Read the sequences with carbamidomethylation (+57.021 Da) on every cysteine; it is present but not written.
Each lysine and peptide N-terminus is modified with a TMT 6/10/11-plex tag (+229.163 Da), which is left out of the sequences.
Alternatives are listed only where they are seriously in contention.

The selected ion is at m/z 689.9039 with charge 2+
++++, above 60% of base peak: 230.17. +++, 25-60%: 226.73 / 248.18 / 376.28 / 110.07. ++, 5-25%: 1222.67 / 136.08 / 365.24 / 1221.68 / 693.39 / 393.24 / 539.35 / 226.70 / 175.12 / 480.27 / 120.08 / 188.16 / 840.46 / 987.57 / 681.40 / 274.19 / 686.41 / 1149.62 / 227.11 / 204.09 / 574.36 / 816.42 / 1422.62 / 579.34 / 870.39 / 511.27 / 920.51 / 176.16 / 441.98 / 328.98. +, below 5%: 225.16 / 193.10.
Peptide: YSVNFYK - high
PTMs: only the fixed ones | Calculated monoisotopic mass: 1377.7698 Da | Precursor error: +17.0 ppm | Intensity explained: 47% | Neutral mass: 1377.793 Da
Assigned peaks: 230.17 = tag ion | 376.28 = y1 | 136.08 = imm Y | 365.24 = a1 | 693.39 = b4 | 393.24 = b1 | 539.35 = y2 | 480.27 = b2 | 120.08 = imm F | 840.46 = b5 | 681.40 = parent-NH3++ | 686.41 = y3 | 579.34 = b3

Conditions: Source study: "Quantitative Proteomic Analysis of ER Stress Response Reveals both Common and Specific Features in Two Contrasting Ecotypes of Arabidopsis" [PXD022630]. Taxon: Arabidopsis thaliana. Conditions of this sample: material: whole seedlings. The sample was digested using trypsin. Which instrument and fragmentation? Q Exactive and HCD.